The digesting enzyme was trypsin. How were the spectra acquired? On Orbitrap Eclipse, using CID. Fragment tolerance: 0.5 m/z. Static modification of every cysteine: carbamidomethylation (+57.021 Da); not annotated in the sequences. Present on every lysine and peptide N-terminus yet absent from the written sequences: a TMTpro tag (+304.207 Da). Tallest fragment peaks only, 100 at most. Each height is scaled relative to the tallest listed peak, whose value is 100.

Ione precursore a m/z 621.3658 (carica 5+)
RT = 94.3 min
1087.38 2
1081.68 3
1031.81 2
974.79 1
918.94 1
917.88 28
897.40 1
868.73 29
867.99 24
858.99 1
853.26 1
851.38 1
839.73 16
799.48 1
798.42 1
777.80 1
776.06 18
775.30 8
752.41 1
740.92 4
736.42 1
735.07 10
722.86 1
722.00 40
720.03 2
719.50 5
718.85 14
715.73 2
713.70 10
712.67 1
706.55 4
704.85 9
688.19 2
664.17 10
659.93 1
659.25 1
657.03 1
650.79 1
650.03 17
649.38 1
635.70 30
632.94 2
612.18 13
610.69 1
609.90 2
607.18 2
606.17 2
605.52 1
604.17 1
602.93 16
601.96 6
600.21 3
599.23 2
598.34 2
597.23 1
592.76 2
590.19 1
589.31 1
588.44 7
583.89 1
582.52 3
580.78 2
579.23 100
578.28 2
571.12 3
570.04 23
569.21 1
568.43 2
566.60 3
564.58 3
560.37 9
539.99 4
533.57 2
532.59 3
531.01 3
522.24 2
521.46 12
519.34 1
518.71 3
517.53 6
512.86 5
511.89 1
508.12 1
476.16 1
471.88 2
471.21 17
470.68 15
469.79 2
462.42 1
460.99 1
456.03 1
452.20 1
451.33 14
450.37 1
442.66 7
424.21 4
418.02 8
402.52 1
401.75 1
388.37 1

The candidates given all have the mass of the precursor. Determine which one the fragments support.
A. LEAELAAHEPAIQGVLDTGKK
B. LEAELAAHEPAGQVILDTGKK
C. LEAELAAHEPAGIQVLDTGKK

A fits best. For the b and y ions, the match counts are 22 for A, 15 for B and 16 for C.

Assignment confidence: very strong, 98%
Fragment matches:
451.33,y1
521.46,y4++
579.23,y5++
635.70,y6++
713.70,y8++
718.85,b11++
839.73,b13++
867.99,b14++
1031.81,b17++
917.88,b15++ or y12++
452.20,y1 13C